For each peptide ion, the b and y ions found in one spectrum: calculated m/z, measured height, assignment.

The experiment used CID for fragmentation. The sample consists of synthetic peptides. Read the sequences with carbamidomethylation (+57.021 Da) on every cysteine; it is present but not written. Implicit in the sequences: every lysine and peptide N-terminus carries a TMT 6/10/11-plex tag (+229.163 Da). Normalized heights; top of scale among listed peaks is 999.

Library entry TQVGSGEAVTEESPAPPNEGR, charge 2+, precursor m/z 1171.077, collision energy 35
(331.218, 20) [b1]
(361.183, 20) [y3]
(459.276, 290) [b2]
(475.226, 10) [y4]
(558.345, 250) [b3]
(572.279, 90) [y5]
(591.773, 10) [y11^2+]
(615.366, 130) [b4]
(669.331, 949) [y6]
(702.398, 140) [b5]
(740.369, 90) [y7]
(759.420, 100) [b6]
(820.382, 50) [y16^2+]
(837.421, 589) [y8]
(888.462, 569) [b7]
(924.453, 999) [y9]
(941.943, 40) [y19^2+]
(959.500, 450) [b8]
(1053.496, 400) [y10]
(1058.568, 579) [b9]
(1159.616, 50) [b10]
(1182.539, 110) [y11]
(1283.586, 569) [y12]
(1288.658, 280) [b11]
(1382.655, 250) [y13]
(1417.701, 629) [b12]
(1453.692, 390) [y14]
(1504.733, 300) [b13]
(1582.734, 80) [y15]
(1601.786, 20) [b14]
(1639.756, 170) [y16]
(1672.823, 559) [b15]
(1726.788, 120) [y17]
(1769.875, 20) [b16]
(1783.809, 350) [y18]
(1866.928, 10) [b17]
(1882.878, 130) [y19]

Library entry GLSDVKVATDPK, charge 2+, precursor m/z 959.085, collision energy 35
(376.276, 90) [y1]
(473.328, 709) [y2]
(529.834, 20) [b6^2+]
(588.355, 20) [y3]
(602.335, 110) [b4]
(608.887, 20) [y7^2+]
(614.887, 20) [b8^2+]
(658.421, 90) [y8^2+]
(665.411, 10) [b9^2+]
(701.403, 30) [b5]
(715.935, 20) [y9^2+]
(722.924, 250) [b10^2+]
(760.440, 30) [y5]
(771.451, 20) [b11^2+]
(815.993, 30) [y11^2+]
(859.509, 60) [y6]
(1058.661, 30) [b6]
(1157.729, 50) [b7]
(1216.767, 10) [y7]
(1228.767, 40) [b8]
(1315.835, 50) [y8]
(1329.814, 20) [b9]
(1444.841, 999) [b10]
(1541.894, 20) [b11]

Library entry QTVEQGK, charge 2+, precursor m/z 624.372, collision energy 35
(345.703, 40) [y4^2+]
(358.229, 490) [b1]
(376.276, 230) [y1]
(433.297, 529) [y2]
(459.276, 370) [b2]
(558.345, 390) [b3]
(561.356, 659) [y3]
(687.387, 589) [b4]
(690.398, 689) [y4]
(789.467, 410) [y5]
(815.446, 250) [b5]
(872.468, 260) [b6]
(890.514, 999) [y6]

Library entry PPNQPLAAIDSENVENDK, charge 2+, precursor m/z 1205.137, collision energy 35
(376.276, 250) [y1]
(491.303, 60) [y2]
(538.319, 100) [b3]
(605.346, 170) [y3]
(639.804, 30) [y9^2+]
(666.377, 420) [b4]
(734.388, 160) [y4]
(763.430, 40) [b5]
(833.457, 80) [y5]
(876.514, 230) [b6]
(947.551, 519) [b7]
(993.503, 10) [y16^2+]
(1018.588, 310) [b8]
(1042.029, 10) [y17^2+]
(1076.542, 50) [y7]
(1131.672, 250) [b9]
(1163.574, 999) [y8]
(1246.699, 979) [b10]
(1278.601, 250) [y9]
(1333.731, 40) [b11]
(1391.685, 170) [y10]
(1462.774, 380) [b12]
(1533.759, 180) [y12]
(1576.817, 90) [b13]
(1646.844, 40) [y13]
(1675.885, 90) [b14]
(1743.896, 390) [y14]
(1804.928, 130) [b15]
(1871.955, 10) [y15]
(1918.971, 40) [b16]
(1985.998, 20) [y16]

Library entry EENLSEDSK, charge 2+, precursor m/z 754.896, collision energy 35
(359.213, 100) [b1]
(376.276, 70) [y1]
(463.308, 859) [y2]
(488.255, 140) [b2]
(578.335, 140) [y3]
(602.298, 110) [b3]
(707.377, 70) [y4]
(715.382, 150) [b4]
(794.409, 200) [y5]
(802.414, 80) [b5]
(907.493, 70) [y6]
(931.457, 120) [b6]
(1021.536, 170) [y7]
(1046.484, 999) [b7]
(1133.516, 60) [b8]
(1150.579, 70) [y8]